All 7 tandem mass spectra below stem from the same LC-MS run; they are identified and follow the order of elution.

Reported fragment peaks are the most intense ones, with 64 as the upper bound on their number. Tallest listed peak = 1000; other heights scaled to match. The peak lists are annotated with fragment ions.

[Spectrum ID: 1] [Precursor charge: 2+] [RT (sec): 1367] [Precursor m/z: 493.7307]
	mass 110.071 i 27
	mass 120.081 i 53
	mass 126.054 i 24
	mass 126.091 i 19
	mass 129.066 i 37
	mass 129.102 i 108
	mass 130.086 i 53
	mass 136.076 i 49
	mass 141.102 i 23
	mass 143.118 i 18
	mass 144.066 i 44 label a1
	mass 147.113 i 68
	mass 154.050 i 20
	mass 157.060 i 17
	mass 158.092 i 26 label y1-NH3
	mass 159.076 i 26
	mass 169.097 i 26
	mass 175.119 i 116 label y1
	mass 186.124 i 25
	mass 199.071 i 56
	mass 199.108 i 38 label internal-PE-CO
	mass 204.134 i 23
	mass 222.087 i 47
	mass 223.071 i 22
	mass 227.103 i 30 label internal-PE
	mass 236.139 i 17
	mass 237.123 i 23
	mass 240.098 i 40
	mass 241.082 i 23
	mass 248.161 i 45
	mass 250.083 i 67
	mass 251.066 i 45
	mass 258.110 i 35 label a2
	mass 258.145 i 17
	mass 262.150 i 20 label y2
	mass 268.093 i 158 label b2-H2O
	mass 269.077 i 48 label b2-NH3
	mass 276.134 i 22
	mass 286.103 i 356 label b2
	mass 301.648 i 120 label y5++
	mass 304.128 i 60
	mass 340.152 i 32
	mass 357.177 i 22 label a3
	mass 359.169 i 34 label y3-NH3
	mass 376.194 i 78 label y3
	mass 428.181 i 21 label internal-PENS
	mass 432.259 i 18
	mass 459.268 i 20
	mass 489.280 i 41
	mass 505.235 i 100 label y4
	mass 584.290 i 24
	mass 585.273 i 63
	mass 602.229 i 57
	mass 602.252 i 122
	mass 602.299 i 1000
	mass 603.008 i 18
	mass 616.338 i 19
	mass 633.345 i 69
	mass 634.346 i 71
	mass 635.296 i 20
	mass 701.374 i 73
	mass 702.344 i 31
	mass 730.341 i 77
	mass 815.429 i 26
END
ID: (ac)-ENVPENSR
Posterior probability: 0.99
Could also be: nothing close
Elemental formula: C39H63N13O17 | Mass error: +0.4 ppm | Species: Homo sapiens

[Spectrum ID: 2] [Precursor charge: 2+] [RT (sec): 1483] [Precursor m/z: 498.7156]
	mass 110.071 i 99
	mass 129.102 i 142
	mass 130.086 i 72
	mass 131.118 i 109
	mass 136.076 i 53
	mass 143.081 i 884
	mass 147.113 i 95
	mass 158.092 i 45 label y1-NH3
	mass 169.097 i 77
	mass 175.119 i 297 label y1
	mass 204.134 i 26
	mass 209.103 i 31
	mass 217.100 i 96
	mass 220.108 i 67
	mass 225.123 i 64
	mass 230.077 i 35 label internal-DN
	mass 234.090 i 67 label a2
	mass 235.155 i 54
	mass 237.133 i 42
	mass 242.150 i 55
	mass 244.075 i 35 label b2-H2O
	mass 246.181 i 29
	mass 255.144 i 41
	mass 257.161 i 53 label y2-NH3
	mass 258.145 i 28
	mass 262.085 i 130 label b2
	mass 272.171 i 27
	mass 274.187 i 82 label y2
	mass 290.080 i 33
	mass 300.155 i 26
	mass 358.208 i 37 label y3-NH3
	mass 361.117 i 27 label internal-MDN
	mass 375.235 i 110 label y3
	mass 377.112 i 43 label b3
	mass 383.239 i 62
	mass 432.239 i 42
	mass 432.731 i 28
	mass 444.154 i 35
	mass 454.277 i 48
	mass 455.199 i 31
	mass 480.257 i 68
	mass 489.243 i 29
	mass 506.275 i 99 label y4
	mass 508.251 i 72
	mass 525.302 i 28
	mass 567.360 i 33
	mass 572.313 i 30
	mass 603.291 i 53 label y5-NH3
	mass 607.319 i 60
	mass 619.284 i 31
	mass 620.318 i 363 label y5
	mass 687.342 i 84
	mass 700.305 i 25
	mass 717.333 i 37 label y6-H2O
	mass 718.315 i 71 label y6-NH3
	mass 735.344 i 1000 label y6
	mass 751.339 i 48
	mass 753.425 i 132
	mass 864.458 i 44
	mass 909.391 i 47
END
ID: (carb)-SMDNMTVR
Posterior probability: 0.99
Could also be: nothing close
Elemental formula: C37H65N13O15S2 | Mass error: +0.2 ppm | Species: Homo sapiens

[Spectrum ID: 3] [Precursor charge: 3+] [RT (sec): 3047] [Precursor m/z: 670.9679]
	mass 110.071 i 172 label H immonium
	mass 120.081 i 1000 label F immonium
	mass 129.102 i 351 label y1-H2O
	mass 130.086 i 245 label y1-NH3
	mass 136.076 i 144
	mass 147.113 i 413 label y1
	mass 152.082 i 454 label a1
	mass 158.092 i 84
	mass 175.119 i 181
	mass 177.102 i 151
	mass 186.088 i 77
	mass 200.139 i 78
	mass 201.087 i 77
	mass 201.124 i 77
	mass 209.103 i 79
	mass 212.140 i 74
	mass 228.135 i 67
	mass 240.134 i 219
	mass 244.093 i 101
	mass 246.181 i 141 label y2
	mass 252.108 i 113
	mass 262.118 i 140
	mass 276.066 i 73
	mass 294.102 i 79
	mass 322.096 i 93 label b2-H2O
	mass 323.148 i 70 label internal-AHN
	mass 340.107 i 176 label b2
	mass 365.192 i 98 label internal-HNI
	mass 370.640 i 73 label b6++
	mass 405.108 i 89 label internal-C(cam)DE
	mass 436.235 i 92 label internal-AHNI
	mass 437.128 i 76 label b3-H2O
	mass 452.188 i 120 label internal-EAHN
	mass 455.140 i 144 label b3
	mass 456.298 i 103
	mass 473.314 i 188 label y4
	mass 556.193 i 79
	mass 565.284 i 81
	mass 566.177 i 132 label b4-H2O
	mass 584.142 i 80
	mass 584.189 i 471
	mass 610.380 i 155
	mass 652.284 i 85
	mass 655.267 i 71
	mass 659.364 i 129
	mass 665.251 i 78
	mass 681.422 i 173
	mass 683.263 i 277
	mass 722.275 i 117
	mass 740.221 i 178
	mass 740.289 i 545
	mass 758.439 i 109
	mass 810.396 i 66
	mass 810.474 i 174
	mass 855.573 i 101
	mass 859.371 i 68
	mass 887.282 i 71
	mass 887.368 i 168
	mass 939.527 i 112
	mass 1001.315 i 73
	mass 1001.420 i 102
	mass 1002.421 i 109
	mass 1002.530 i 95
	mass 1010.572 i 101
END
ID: (ac)-HC(cam)DEVGFNAEEAHNIVK
Posterior probability: 0.90
Could also be: nothing close
Elemental formula: C85H127N25O30S | Mass error: -4.1 ppm | Species: Homo sapiens

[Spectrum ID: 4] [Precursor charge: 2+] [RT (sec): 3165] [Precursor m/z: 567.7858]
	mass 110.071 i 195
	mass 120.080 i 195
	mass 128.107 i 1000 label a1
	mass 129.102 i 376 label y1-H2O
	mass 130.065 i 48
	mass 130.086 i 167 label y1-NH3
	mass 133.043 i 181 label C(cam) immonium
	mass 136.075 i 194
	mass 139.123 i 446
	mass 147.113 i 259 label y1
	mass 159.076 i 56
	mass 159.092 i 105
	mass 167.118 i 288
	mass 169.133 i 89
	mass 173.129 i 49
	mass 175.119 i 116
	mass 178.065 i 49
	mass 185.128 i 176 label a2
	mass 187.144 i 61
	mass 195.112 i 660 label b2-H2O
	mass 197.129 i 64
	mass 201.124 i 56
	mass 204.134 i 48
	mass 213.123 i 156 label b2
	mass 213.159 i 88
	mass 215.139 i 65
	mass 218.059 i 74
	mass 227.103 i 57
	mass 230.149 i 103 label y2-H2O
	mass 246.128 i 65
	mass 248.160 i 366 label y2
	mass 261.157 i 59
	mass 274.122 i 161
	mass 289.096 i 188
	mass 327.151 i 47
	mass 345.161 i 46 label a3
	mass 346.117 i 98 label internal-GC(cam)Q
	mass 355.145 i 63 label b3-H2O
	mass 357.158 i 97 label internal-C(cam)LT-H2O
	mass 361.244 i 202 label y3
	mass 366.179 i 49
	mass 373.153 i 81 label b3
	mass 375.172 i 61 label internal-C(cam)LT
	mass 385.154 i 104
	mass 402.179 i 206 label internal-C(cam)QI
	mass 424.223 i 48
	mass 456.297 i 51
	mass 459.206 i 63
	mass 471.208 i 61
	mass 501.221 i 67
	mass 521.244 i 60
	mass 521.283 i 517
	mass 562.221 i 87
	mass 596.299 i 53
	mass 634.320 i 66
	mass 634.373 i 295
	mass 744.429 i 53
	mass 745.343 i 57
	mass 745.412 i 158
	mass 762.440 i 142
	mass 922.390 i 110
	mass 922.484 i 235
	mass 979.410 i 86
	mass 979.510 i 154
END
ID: (ac)-LGC(cam)QIC(cam)LTK
Posterior probability: 0.99
Could also be: nothing close
Elemental formula: C47H83N13O15S2 | Mass error: -0.2 ppm | Species: Homo sapiens

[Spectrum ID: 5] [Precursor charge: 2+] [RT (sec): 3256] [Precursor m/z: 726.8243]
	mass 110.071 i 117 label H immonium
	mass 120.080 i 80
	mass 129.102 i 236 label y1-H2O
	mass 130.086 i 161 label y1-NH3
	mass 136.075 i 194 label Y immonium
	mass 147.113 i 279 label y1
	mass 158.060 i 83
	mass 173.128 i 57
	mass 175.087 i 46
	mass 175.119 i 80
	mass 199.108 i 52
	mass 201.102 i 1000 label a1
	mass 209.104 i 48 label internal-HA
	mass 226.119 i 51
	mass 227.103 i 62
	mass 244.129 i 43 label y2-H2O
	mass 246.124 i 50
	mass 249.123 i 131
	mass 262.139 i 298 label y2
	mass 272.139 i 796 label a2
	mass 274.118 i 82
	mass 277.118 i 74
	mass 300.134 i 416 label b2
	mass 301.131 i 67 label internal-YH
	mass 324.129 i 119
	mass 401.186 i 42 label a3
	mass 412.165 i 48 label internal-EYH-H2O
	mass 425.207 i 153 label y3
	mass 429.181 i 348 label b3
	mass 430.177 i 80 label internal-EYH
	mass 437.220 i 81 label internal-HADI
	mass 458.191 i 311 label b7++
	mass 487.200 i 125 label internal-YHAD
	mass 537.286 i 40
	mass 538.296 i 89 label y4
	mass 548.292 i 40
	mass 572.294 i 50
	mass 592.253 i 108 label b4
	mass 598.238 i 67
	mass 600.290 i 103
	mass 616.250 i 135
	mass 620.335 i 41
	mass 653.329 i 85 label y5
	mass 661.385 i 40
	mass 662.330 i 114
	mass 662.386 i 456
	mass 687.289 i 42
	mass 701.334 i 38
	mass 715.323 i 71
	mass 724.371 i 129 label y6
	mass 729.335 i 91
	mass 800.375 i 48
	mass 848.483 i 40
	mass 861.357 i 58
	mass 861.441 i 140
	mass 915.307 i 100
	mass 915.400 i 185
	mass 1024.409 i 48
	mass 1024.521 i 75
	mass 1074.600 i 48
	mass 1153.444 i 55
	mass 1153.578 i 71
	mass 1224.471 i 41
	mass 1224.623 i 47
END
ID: (ac)-WAEYHADIYDK
Posterior probability: 0.99
Could also be: nothing close
Elemental formula: C68H89N15O21 | Mass error: -1.2 ppm | Species: Homo sapiens

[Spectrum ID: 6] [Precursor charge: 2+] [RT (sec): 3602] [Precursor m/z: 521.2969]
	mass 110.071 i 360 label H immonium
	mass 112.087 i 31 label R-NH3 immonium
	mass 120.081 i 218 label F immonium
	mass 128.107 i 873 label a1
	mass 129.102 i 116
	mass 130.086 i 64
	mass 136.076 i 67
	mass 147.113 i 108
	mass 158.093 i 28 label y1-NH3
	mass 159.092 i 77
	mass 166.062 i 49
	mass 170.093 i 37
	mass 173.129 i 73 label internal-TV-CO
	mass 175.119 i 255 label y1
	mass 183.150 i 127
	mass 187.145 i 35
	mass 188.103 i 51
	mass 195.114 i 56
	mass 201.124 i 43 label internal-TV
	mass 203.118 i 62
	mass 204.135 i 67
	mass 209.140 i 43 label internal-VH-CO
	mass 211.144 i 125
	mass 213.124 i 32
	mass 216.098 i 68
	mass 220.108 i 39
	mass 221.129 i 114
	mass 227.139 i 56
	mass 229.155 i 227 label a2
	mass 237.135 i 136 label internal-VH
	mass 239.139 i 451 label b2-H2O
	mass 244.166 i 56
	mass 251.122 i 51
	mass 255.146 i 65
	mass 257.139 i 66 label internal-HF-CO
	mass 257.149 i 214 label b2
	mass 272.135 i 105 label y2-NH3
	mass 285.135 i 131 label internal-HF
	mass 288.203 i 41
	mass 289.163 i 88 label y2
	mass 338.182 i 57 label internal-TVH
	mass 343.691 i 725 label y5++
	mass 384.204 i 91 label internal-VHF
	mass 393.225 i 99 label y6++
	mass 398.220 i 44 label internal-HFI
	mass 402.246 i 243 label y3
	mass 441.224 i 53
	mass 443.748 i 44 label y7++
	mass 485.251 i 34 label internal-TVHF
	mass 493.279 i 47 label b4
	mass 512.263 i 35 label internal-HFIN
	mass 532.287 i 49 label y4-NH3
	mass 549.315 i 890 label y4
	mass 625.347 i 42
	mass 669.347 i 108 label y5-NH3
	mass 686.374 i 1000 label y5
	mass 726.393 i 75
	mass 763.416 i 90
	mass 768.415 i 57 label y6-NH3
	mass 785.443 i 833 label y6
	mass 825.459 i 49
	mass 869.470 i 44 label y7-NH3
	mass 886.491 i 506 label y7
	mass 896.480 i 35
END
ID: (ac)-ITVHFINR
Posterior probability: 0.99
Could also be: nothing close
Elemental formula: C48H76N14O12 | Mass error: +2.4 ppm | Species: Homo sapiens

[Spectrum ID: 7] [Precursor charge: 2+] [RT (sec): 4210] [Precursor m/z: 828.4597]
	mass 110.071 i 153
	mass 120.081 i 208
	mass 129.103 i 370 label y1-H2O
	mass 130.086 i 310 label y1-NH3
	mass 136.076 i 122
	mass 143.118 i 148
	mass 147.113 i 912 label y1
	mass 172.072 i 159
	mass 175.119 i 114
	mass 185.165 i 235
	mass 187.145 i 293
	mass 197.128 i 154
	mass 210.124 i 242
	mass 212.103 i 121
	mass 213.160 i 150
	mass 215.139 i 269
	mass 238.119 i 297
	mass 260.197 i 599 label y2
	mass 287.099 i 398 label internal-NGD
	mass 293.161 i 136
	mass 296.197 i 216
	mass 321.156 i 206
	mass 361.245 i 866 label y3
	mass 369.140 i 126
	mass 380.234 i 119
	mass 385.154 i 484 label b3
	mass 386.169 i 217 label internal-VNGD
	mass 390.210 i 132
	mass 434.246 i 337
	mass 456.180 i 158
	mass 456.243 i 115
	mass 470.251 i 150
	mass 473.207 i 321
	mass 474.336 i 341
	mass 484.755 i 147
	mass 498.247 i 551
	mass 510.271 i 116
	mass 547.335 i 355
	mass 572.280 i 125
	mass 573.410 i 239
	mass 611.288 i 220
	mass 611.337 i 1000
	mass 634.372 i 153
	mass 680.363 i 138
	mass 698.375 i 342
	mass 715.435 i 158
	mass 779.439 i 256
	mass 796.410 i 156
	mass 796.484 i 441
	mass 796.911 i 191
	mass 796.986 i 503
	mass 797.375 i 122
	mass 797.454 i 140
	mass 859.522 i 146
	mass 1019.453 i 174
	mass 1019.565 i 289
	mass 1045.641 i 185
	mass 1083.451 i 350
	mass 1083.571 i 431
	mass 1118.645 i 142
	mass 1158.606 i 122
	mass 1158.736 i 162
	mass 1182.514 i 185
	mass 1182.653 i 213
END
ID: (ac)-PNMIISVNGDVITIK
Posterior probability: 0.90
Could also be: nothing close
Elemental formula: C73H126N18O23S | Mass error: +5.1 ppm | Species: Homo sapiens

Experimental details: Taxonomy: Homo sapiens. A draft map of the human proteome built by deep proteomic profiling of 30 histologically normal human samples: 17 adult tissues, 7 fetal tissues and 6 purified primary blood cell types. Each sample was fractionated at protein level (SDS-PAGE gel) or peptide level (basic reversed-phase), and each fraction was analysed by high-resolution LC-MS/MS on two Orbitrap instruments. Sample conditions: clinical group: histologically normal; time: adult; material: adrenal gland; extract: SDS-PAGE gel protein fractionation; method: gel fractionation, LTQ Orbitrap Elite; fraction: 22. Digestion enzyme: trypsin. Peptide fragmentation: HCD.